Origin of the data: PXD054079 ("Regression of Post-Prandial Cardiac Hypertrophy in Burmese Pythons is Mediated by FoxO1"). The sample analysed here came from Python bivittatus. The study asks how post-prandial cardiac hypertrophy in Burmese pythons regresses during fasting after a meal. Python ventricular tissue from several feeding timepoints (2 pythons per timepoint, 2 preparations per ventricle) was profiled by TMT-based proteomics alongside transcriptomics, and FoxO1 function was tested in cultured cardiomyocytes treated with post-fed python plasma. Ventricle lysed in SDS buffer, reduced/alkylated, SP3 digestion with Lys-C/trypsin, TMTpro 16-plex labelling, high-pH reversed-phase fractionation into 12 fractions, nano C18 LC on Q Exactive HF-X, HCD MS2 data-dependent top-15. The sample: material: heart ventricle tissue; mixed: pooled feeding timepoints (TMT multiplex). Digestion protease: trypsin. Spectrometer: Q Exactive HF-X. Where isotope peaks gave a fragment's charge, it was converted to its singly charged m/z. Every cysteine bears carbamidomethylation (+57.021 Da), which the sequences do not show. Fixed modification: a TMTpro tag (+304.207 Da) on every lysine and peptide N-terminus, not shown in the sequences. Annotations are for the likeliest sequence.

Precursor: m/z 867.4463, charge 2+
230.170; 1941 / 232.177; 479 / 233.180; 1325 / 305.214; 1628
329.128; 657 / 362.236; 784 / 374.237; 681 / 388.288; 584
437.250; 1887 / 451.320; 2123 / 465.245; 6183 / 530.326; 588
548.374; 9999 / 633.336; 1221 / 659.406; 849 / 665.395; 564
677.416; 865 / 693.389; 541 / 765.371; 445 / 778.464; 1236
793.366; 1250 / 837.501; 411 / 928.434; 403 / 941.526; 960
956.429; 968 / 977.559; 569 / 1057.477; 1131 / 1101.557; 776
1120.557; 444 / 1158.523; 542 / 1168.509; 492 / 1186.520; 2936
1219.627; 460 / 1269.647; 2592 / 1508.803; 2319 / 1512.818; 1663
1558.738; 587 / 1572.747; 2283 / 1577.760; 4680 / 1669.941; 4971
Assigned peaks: 305.21: tag ion; 329.13: internal-PAC; 437.25: a1; 451.32: y1; 465.25: b1; 548.37: y2; 633.34: b3; 659.41: y3-H2O; 677.42: y3; 765.37: a4; 778.46: y4; 793.37: b4; 928.43: a5; 941.53: y5; 956.43: b5; 1057.48: b6; 1101.56: y6; 1158.52: a7; 1168.51: b7-H2O; 1186.52: b7; 1269.65: y8
Sequence: CPACYTEPK
Posterior probability: 99%
Formula: C63[13C]14H122N14[15N]4O22S2
Precursor mass error: +0.4 ppm
Cleavages seen: 7 of 8
Protein match: Phospholipase A2 inhibitor and Ly6/PLAUR domain-containing protein-like (LOC103067723, A0A9F2WKG4)
Protein positions: 118-126
Measured neutral mass: 1732.878 Da
Residues whose order the peaks leave open: P2-A3